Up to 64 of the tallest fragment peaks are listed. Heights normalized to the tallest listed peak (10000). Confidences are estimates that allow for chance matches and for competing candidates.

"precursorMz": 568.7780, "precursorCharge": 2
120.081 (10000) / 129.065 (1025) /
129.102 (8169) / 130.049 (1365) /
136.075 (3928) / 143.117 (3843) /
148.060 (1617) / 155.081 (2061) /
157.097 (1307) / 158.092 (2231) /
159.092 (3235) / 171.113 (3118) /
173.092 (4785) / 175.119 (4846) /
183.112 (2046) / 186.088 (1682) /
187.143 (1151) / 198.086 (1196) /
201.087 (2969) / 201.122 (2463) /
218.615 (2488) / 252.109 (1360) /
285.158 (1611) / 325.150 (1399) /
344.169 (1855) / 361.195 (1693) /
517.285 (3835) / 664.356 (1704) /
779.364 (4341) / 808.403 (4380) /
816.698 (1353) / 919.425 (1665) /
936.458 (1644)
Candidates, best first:
1. AEQGSFGVWR | 0.99
Precursor mass error: +0.3 ppm
Peak annotations:
120.081 immonium F
129.102 internal GV-CO
157.097 internal GV
158.092 y1-NH3
159.092 immonium W
173.092 a2
175.119 y1
186.088 internal QG
201.087 b2
344.169 y2-NH3
361.195 y2
517.285 y4
664.356 y5
808.403 y7
919.425 y8-NH3
936.458 y8

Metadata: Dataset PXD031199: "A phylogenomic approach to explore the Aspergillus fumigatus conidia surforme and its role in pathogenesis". Conditions of this sample: material: conidial surface peptides (trypsin shaving); medium: potato dextrose agar. Peptides were produced with trypsin as the protease. MS used: Q Exactive HF.